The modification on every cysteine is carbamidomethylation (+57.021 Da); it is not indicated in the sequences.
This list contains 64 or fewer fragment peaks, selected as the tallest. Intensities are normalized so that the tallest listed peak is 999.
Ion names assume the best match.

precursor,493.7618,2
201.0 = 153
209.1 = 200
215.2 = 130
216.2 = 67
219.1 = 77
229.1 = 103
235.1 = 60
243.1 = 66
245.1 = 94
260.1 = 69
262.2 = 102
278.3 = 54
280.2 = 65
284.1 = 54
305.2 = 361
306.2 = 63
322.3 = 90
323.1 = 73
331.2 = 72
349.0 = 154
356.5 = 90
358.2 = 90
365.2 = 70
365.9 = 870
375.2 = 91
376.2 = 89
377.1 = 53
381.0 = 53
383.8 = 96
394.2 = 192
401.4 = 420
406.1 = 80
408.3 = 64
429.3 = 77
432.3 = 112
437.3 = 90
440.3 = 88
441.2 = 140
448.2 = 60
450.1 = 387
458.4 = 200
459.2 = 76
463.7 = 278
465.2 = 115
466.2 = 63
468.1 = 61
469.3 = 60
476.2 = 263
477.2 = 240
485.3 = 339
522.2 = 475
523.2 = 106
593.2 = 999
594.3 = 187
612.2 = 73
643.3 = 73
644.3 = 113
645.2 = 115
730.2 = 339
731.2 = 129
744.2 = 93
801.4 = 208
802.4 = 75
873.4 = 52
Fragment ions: 593.2 -> y5, 365.9 -> y6(2+), 522.2 -> y4, 401.4 -> y7(2+), 730.2 -> y6, 801.4 -> y7, 458.4 -> y8(2+), 394.2 -> b4, 594.3 -> y5 M+1, 731.2 -> y6 M+1, 465.2 -> b5, 523.2 -> y4 M+1, 229.1 -> a3, 262.2 -> y2, 245.1 -> y2-17, 375.2 -> y3, 802.4 -> y7 M+1, 612.2 -> b6, 448.2 -> b5-17
Potential peptides:
1) ANAHAFLSR - confident, 99%
Formula: C43H67N15O12
Share of listed intensity explained: 48%
Bond coverage: 7 of 8
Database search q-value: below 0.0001
From protein: Uncharacterized protein YfmB (yfmB, O34626)
Precursor neutral mass: 985.509 Da
Stretches of unproven order: S8-R9

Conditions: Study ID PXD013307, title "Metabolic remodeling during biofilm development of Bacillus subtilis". Organism(s): Bacillus subtilis subsp. subtilis NCIB 3610 = ATCC 6051 = DSM 10. Experimental condition: strain: NCIB 3610; material: pellicle biofilm cells; time: 32 h. Peptides were produced with trypsin as the protease. Precursor fragmentation: HCD. Expect fragment mass errors of up to 0.5 m/z.